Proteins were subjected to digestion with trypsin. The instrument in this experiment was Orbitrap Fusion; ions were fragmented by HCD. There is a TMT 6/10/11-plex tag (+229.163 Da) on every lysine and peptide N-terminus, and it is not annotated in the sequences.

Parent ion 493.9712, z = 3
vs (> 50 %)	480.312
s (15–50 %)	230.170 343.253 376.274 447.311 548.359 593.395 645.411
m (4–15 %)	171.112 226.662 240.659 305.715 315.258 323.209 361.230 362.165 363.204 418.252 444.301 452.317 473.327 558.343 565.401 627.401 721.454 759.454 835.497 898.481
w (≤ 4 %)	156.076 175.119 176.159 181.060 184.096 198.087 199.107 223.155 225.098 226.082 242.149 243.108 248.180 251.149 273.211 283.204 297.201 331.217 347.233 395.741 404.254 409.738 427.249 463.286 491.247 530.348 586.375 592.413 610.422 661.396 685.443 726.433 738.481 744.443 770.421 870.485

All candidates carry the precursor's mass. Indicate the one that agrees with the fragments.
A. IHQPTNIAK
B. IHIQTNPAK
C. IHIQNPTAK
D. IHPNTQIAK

Option C. Ion matches (b and y): 5 for A, 10 for B, 15 for C and 5 for D.

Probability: 99%
Labelled peaks: 171.112 PT-CO internal, 199.107 PT internal, 223.155 HI-CO internal, 230.170 tag ion, 240.659 b2^2, 242.149 IQ internal, 243.108 QN internal, 251.149 HI internal, 297.201 b3^2, 315.258 a1, 323.209 y4^2, 343.253 b1, 361.230 b4^2, 376.274 y1, 409.738 b5-NH3^2, 418.252 b5^2, 447.311 y2, 452.317 a2, 480.312 b2, 530.348 y3-H2O, 548.359 y3, 565.401 a3, 593.395 b3, 627.401 y4-H2O, 645.411 y4, 721.454 b4, 759.454 y5, 835.497 b5, 870.485 y6-NH3